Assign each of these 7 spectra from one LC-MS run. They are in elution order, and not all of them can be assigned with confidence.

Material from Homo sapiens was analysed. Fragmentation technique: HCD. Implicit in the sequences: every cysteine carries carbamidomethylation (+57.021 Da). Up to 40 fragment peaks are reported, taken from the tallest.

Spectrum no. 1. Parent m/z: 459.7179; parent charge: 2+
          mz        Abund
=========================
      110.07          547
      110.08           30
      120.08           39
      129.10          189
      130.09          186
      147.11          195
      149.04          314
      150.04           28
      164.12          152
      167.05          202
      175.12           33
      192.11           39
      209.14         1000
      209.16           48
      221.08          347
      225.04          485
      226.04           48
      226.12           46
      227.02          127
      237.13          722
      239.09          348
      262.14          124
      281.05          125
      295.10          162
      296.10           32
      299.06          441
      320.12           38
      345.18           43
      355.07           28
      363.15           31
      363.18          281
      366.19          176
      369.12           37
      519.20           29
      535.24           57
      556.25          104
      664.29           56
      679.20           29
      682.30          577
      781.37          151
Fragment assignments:
- 147.11: y1+ +K
- 262.14: y2+ +D
- 363.18: y3+ +T
- 535.24: y5+ +GD
- 682.30: y6+ +F
- 781.37: y7+ +V
- 237.13: b2+ +HV
- 556.25: b5+ +FGD
- 129.10: y1-H2O+
- 130.09: y1-NH3+
- 345.18: y3-H2O+
- 664.29: y6-H2O+
- 366.19: b3-H2O+
- 209.14: a2+
- 320.12: int FGD
- 110.07: Imm-H
- 120.08: Imm-F
Sequences that fit:
1. HVFGDTDK (almost certain)
Formula: C40H59N11O14; Calculated mass: 917.4243 Da; Backbone bonds with an ion: 6 of 7; Order taken from the database: G4-D5

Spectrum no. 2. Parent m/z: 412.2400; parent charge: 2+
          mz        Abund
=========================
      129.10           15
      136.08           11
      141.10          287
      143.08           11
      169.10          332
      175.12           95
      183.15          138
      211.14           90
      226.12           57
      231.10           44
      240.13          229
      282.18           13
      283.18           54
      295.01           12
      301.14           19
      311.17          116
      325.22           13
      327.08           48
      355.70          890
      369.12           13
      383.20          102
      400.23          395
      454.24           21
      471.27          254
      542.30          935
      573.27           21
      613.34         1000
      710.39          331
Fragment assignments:
- 175.12: y1+ +R
- 400.23: y3+ +PQ
- 471.27: y4+ +A
- 542.30: y5+ +A
- 613.34: y6+ +A
- 710.39: y7+ +P
- 355.70: y7++
- 211.14: b2+ +IP
- 282.18: b3+ +A
- 383.20: y3-NH3+
- 454.24: y4-NH3+
- 183.15: a2+
- 141.10: int PA-CO
- 143.08: int AA
- 169.10: int PA
- 226.12: int PQ
- 240.13: int PAA
- 311.17: int PAAA
Sequences that fit:
1. IPAAAPQR (almost certain)
Formula: C36H62N12O10; Calculated mass: 822.4712 Da; Backbone bonds with an ion: 6 of 7; Order taken from the database: P6-Q7

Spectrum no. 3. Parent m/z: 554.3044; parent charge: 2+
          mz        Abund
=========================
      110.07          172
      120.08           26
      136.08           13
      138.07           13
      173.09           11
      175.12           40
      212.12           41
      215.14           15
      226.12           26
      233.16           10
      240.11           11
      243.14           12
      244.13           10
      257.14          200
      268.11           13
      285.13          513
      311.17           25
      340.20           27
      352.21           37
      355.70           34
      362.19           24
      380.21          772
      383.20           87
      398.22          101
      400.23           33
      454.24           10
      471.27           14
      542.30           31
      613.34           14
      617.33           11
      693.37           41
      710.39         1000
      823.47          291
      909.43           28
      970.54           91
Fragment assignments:
- 175.12: y1+ +R
- 400.23: y3+ +PQ
- 471.27: y4+ +A
- 542.30: y5+ +A
- 613.34: y6+ +A
- 710.39: y7+ +P
- 355.70: y7++
- 823.47: y8+ +I
- 970.54: y9+ +F
- 285.13: b2+ +HF
- 398.22: b3+ +I
- 383.20: y3-NH3+
- 454.24: y4-NH3+
- 693.37: y7-NH3+
- 380.21: b3-H2O+
- 257.14: a2+
- 226.12: int PQ
- 311.17: int PAAA
- 110.07: Imm-H
- 120.08: Imm-F
Sequences that fit:
1. HFIPAAAPQR (almost certain)
Formula: C51H78N16O12; Calculated mass: 1106.5985 Da; Backbone bonds with an ion: 8 of 9; Order taken from the database: P8-Q9

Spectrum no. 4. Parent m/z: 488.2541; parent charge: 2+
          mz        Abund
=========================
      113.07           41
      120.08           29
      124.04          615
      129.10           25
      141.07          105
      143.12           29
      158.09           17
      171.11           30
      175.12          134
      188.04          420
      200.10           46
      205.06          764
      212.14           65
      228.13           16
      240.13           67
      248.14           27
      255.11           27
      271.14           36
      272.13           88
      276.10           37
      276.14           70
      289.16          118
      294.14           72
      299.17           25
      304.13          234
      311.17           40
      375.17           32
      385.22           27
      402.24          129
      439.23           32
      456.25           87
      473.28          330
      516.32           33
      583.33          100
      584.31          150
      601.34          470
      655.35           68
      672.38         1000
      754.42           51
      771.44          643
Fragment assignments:
- 175.12: y1+ +R
- 289.16: y2+ +N
- 402.24: y3+ +L
- 473.28: y4+ +A
- 601.34: y5+ +Q
- 672.38: y6+ +A
- 771.44: y7+ +V
- 205.06: b2+ +GM[Oxidation]
- 304.13: b3+ +V
- 375.17: b4+ +A
- 158.09: y1-NH3+
- 272.13: y2-NH3+
- 385.22: y3-NH3+
- 456.25: y4-NH3+
- 584.31: y5-NH3+
- 655.35: y6-NH3+
- 754.42: y7-NH3+
- 141.07: b2-CH4SO+
- 240.13: b3-CH4SO+
- 311.17: b4-CH4SO+
- 439.23: b5-CH4SO+
- 276.14: a3+
- 143.12: int VA-CO
- 171.11: int VA
- 200.10: int AQ
- 228.13: int LN
- 271.14: int AQA
- 299.17: int VAQ
Sequences that fit:
1. GM[Oxidation]VAQALNR (almost certain)
Formula: C39H70N14O13S; Calculated mass: 974.4967 Da; Backbone bonds with an ion: 7 of 8; Order taken from the database: G1-M2

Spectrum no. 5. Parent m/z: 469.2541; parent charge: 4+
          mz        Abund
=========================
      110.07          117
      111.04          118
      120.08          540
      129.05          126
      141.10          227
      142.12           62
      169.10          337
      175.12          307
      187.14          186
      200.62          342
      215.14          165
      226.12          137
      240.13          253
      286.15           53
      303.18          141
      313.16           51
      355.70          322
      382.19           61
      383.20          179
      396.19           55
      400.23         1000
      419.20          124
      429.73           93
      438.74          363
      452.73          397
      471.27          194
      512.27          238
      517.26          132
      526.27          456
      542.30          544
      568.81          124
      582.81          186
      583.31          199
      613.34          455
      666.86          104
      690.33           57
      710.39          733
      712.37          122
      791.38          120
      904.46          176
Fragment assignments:
- 175.12: y1+ +R
- 303.18: y2+ +Q
- 400.23: y3+ +P
- 200.62: y3++
- 471.27: y4+ +A
- 542.30: y5+ +A
- 613.34: y6+ +A
- 215.14: b2+ +IT
- 904.46: b9+
- 452.73: b9++
- 526.27: b10++ +F
- 582.81: b11++ +I
- 666.86: b13++ +PA
- 286.15: y2-NH3+
- 383.20: y3-NH3+
- 517.26: b10-H2O++
- 187.14: a2+
- 141.10: int PA-CO
- 169.10: int PA
- 226.12: int PQ
- 240.13: int PAA
- 110.07: Imm-H
- 120.08: Imm-F
- 583.31: b11++ M+1
Sequences that fit:
1. ITLTHSGGHFIPAAAPQR (almost certain)
Formula: C84H132N26O23; Calculated mass: 1872.9959 Da; Backbone bonds with an ion: 10 of 17; Order taken from the database: I1-T2, L3-H9

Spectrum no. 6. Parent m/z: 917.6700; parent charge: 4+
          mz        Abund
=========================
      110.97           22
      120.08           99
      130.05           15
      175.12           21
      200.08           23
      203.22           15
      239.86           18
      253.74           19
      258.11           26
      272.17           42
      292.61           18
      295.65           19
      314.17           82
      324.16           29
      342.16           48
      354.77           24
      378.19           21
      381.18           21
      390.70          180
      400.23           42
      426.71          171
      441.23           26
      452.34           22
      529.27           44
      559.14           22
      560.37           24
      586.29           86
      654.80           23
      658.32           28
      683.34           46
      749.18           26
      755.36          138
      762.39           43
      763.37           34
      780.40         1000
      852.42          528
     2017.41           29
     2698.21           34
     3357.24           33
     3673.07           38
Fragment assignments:
- 175.12: y1+ +R
- 272.17: y2+ +P
- 400.23: y3+ +Q
- 529.27: y4+ +E
- 658.32: y5+ +E
- 755.36: y6+ +P
- 378.19: y6++
- 852.42: y7+ +P
- 426.71: y7++
- 586.29: b11-H2O++
- 258.11: int EGA
- 324.16: int PPE
- 120.08: Imm-F
Sequences that fit:
1. ELVCLSGPHPVPDPPGPEGARSDFGSCPPEEQPR (about even)

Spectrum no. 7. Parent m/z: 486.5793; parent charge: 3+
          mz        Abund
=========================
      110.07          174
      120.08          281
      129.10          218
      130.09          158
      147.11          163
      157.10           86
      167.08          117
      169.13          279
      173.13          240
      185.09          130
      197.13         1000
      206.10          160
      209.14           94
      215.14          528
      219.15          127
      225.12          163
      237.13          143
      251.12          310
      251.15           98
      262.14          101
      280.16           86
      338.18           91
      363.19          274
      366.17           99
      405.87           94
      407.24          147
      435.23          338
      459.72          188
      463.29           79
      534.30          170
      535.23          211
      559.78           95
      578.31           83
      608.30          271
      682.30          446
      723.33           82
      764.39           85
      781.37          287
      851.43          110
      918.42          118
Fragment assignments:
- 147.11: y1+ +K
- 262.14: y2+ +D
- 363.19: y3+ +T
- 535.23: y5+ +GD
- 682.30: y6+ +F
- 781.37: y7+ +V
- 918.42: y8+ +H
- 459.72: y8++
- 559.78: y10++ +SL
- 608.30: y11++ +P
- 405.87: y11+++
- 129.10: y1-H2O+
- 130.09: y1-NH3+
- 225.12: b2-H2O+
- 215.14: a2+
- 157.10: int PS-CO
- 167.08: int PS-H2O
- 185.09: int PS
- 209.14: int HV-CO
- 237.13: int HV
- 251.15: int LH
- 338.18: int SLH
- 435.23: int PSLH
- 534.30: int PSLHV
- 110.07: Imm-H
- 120.08: Imm-F
Sequences that fit:
1. [Acetyl]-SLPSLHVFGDTDK (almost certain)
Formula: C65H100N16O22; Calculated mass: 1456.7198 Da; Backbone bonds with an ion: 9 of 12; Order taken from the database: S1-L2, S4-L5, G9-D10